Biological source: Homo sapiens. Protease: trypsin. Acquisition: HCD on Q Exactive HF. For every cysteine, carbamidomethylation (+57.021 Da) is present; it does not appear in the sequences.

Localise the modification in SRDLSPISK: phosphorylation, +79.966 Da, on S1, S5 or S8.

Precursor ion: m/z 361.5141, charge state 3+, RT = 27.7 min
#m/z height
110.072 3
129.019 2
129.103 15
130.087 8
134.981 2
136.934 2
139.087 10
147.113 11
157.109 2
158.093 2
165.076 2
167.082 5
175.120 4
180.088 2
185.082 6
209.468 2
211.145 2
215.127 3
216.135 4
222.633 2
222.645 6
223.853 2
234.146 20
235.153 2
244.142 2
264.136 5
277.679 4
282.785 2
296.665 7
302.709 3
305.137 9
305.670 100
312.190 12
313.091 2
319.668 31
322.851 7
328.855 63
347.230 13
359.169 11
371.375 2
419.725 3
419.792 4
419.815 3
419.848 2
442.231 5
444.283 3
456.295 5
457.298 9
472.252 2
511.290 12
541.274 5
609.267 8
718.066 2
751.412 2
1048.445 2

For y4²⁺ at 222.645, y2 at 234.146 and y3 at 347.230, S5 gives a match and placement on S8 gives none. Supporting ion data: b3²⁺ at 180.088, b3 at 359.169 and b4 at 472.252. Fit: S5, not S1. The position is S5, as in SRDLS(ph)PISK.

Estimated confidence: 99%
Ions assigned: 147.113 (y1), 234.146 (y2), 347.230 (y3), 444.283 (y4), 222.645 (y4²⁺), 244.142 (b2), 359.169 (b3), 180.088 (b3²⁺), 472.252 (b4), 129.103 (y1-H2O), 130.087 (y1-NH3), 216.135 (y2-H2O), 541.274 (b5-H3PO4), 319.668 (b6-H3PO4²⁺), 751.412 (b7-H3PO4), 419.725 (b8-H3PO4²⁺), 328.855 (precursor-H3PO4³⁺), 211.145 (int. PI)